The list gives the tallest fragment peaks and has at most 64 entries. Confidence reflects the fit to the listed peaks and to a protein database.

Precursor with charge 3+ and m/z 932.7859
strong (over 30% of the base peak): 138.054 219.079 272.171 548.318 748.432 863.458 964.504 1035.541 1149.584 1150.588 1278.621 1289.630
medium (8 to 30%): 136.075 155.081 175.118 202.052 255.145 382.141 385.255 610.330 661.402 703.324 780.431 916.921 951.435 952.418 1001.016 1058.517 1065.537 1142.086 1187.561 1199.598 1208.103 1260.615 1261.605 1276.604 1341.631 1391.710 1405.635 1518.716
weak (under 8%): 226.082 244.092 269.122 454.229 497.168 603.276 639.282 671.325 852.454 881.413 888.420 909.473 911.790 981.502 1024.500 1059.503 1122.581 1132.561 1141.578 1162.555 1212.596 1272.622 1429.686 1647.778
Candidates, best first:
#1 AM[+15.9949]YDGIQ[+0.9840]RPLNEIENATDSIYIPR (prob. 0.98)
Modified residues: oxidation on M2 and deamidation on Q7 | Molecular formula: C121H190N32O42S | Calculated mass: 2795.3436 Da | Cleavages seen: 20 of 23 | Protein: A-type ATP synthase subunit A (atpA, Q6LYE7) | Protein positions: 82-105 | Protein's organism: Methanococcus maripaludis | Observed mass: 2795.336 Da | Residues the ladder does not order: A1-M2, G5-I6, P9-L10
Marked peaks: 136.075: immonium Y, 155.081: b2-CH4SO, 175.118: y1, 219.079: b2, 226.082: int NE-H2O, 244.092: int NE, 255.145: y2-NH3, 272.171: y2, 382.141: b3, 385.255: y3, 454.229: int PLNE, 497.168: b4, 548.318: y4, 603.276: b6-CH4SO, 661.402: y5, 703.324: b12^2, 748.432: y6, 863.458: y7, 881.413: b15^2, 888.420: b8-CH4SO, 916.921: b16^2, 952.418: b8, 964.504: y8, 1001.016: y17^2, 1035.541: y9, 1065.537: y18^2, 1132.561: y10-NH3, 1141.578: y20-H2O^2, 1142.086: y20-NH3^2, 1149.584: y10, 1150.588: y20^2, 1162.555: b10, 1199.598: y21-NH3^2, 1208.103: y21^2, 1212.596: b11-CH4SO, 1260.615: y11-H2O, 1261.605: y11-NH3, 1276.604: b11, 1278.621: y11, 1289.630: y22^2, 1341.631: b12-CH4SO, 1391.710: y12, 1405.635: b12, 1518.716: b13, 1647.778: b14

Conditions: Derived from Methanococcus maripaludis. Conditions of this sample: material: Strep-Tactin affinity-purified protein complexes. Enzyme: trypsin. The mass spectrometer was Orbitrap Fusion Lumos.